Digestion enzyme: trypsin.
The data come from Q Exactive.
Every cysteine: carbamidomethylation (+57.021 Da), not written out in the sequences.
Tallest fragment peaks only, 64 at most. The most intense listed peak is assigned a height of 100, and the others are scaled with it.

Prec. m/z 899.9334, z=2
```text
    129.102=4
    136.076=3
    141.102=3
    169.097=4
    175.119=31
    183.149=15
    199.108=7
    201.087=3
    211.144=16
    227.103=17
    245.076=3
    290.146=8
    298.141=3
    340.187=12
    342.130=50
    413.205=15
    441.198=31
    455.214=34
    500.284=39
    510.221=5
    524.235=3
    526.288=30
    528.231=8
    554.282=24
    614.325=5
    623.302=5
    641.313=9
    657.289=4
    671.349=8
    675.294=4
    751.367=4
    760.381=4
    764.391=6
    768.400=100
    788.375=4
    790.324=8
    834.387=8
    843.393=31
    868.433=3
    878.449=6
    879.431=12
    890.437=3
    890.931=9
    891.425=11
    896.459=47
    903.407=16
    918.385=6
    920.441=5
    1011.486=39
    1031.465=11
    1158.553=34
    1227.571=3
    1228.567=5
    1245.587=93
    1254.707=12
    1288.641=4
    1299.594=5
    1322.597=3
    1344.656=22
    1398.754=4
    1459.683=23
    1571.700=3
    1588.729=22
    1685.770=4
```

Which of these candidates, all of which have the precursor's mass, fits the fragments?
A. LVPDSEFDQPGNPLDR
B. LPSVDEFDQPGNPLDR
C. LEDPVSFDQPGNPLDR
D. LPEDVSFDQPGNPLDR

Candidate D.

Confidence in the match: 99%
Fragment ions:
| m/z | ion |
|---|---|
| 175.12 | y1 |
| 183.15 | a2 |
| 199.11 | internal PE-CO |
| 211.14 | b2 |
| 227.10 | internal PE |
| 245.08 | internal ED |
| 290.15 | y2 |
| 340.19 | b3 |
| 342.13 | internal PED |
| 441.20 | internal PEDV |
| 455.21 | b4 |
| 500.28 | y4 |
| 526.29 | a5 |
| 528.23 | internal PEDVS |
| 554.28 | b5 |
| 614.33 | y5 |
| 623.30 | y11++ |
| 641.31 | b6 |
| 671.35 | y6 |
| 751.37 | y7-NH3 |
| 768.40 | y7 |
| 834.39 | y15-H2O++ |
| 843.39 | y15++ |
| 878.45 | y8-H2O |
| 879.43 | y8-NH3 |
| 890.93 | precursor-H2O++ |
| 891.43 | precursor-NH3++ |
| 896.46 | y8 |
| 903.41 | b8 |
| 1011.49 | y9 |
| 1031.47 | b9 |
| 1158.55 | y10 |
| 1227.57 | y11-H2O |
| 1228.57 | y11-NH3 |
| 1245.59 | y11 |
| 1299.59 | b12 |
| 1344.66 | y12 |
| 1459.68 | y13 |
| 1571.70 | y14-NH3 |
| 1588.73 | y14 |
| 1685.77 | y15 |